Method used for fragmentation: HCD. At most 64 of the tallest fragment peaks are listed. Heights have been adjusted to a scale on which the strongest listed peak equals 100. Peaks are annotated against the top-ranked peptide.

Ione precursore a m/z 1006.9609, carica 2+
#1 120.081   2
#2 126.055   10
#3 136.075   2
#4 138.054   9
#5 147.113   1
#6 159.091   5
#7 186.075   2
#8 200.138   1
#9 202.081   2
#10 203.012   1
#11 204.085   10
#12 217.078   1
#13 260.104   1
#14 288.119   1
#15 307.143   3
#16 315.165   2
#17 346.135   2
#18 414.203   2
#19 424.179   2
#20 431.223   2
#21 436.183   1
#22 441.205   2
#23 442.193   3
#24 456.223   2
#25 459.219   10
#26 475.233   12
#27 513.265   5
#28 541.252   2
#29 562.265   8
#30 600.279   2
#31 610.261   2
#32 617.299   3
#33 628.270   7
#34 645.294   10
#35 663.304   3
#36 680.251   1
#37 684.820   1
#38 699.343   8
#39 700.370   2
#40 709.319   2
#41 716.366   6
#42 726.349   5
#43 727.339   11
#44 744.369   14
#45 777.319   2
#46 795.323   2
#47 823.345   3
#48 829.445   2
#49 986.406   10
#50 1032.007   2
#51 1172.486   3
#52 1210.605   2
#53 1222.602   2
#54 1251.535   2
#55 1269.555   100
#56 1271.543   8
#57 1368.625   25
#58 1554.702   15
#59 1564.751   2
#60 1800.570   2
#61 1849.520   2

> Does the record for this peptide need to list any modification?
Yes - carbamidomethylation on C12 and carbamidomethylation on C17.

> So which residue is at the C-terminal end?
Lysine (K)

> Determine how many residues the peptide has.
Residue count: 18.

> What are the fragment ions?
147.113	y1 +K
307.143	y2 +C(cam)
475.233	y4 +PA
562.265	y5 +S
663.304	y6 +T
823.345	y7 +C(cam)
986.406	y8 +Y
1269.555	y11 +PSV
1368.625	y12 +V
684.820	y12(2+)
1554.702	y13 +W
346.135	b4
459.219	b5 +L
645.294	b6 +W
744.369	b7 +V
1251.535	y11-H2O
441.205	b5-H2O
442.193	b5-NH3
628.270	b6-NH3
726.349	b7-H2O
727.339	b7-NH3
431.223	a5
617.299	a6
202.081	SN internal
315.165	SNL internal
136.075	immonium Y
159.091	immonium W

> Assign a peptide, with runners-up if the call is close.
GSSNLWVPSVYC(cam)TSPAC(cam)K, probability 99%

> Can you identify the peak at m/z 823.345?
m/z 823.345, ion y7, the last 7 residues (CTSPACK), charge 1+.

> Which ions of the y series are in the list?
y1, y2, y4, y5, y6, y7, y8, y11, y12 and y13.

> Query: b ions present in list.
b4, b5, b6 and b7.

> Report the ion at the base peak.
It is y11 at m/z 1269.555: the last 11 residues (PSVYCTSPACK), charge 1+.